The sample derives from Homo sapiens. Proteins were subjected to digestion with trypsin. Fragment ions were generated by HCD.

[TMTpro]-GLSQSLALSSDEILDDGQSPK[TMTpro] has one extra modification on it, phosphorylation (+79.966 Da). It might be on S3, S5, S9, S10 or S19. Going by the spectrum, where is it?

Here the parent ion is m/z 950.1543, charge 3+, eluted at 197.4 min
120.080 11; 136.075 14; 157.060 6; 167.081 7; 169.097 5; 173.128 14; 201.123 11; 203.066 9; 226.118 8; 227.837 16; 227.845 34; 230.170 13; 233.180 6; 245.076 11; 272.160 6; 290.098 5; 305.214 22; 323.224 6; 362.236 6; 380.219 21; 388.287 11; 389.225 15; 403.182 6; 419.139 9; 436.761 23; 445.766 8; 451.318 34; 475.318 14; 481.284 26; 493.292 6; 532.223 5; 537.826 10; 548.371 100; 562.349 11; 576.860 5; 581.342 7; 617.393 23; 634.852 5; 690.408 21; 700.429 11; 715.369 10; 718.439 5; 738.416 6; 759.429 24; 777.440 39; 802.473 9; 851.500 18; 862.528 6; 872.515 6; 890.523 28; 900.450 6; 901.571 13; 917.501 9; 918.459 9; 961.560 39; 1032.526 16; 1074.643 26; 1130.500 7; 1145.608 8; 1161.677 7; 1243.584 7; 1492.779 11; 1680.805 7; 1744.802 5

Assigned site S19: [TMTpro]-GLSQSLALSSDEILDDGQS[Phospho]PK[TMTpro]. ion(s): y3 at 715.369, y7 at 1130.500 and b12 at 1492.779 | fits: S19 | does not fit: S10. y3 at 715.369, y7 at 1130.500 and b12 at 1492.779: consistent with S19, not with S9. The evidence from b5 at 777.440, b6 at 890.523 and b7 at 961.560 fits S19 and not S5.

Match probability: 99%
Ions assigned:
- 451.318: y1
- 548.371: y2
- 715.369: y3
- 900.450: y5
- 1130.500: y7
- 1243.584: y8
- 362.236: b1
- 475.318: b2
- 562.349: b3
- 690.408: b4
- 777.440: b5
- 890.523: b6
- 961.560: b7
- 1074.643: b8
- 1161.677: b9
- 1492.779: b12
- 617.393: y3-H3PO4
- 802.473: y5-H3PO4
- 1032.526: y7-H3PO4
- 1145.608: y8-H3PO4
- 759.429: b5-H2O
- 872.515: b6-H2O
- 862.528: a6
- 173.128: internal LS-CO
- 201.123: internal LS
- 203.066: internal SD
- 245.076: internal DE
- 272.160: internal SLA
- 290.098: internal SSD
- 403.182: internal LSSD
- 419.139: internal SSDE
- 305.214: whole tag